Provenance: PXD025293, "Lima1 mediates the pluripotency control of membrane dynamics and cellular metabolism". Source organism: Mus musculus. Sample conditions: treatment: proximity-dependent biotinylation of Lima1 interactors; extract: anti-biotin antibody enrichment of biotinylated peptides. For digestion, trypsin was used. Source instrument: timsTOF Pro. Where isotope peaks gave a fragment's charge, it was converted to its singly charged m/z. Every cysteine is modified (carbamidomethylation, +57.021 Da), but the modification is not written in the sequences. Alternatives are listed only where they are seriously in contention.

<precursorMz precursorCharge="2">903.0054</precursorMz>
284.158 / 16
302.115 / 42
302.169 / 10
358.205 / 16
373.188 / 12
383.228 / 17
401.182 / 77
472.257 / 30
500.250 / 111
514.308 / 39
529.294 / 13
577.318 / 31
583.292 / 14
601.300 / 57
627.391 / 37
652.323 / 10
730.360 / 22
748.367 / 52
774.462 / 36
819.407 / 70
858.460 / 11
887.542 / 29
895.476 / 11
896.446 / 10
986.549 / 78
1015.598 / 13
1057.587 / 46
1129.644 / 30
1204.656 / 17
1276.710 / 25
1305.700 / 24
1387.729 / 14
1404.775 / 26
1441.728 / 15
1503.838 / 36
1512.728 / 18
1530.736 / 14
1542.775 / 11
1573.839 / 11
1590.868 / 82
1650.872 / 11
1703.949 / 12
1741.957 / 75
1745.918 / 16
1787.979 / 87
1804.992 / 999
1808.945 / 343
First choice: TISVQFNQLFLRPNK
How sure: 0.99
PTMs: none
Error: -1.8 ppm
Intensity explained: 53%
Protein: Integrator complex subunit 8 (Ints8, Q80V86)
Residues: 398-412
Precursor neutral mass: 1803.996 Da
Residues the ladder does not order: P13-K15
Matched peaks: b3-H2O (284.158), b3 (302.169), y3 (358.205), b4-H2O (383.228), y4 (514.308), b5 (529.294), y5 (627.391), y6 (774.462), y7 (887.542), y8 (1015.598), y9 (1129.644), y10 (1276.710), y11-NH3 (1387.729), y11 (1404.775), y12 (1503.838), y13-NH3 (1573.839), y13 (1590.868), y14 (1703.949), precursor (1804.992)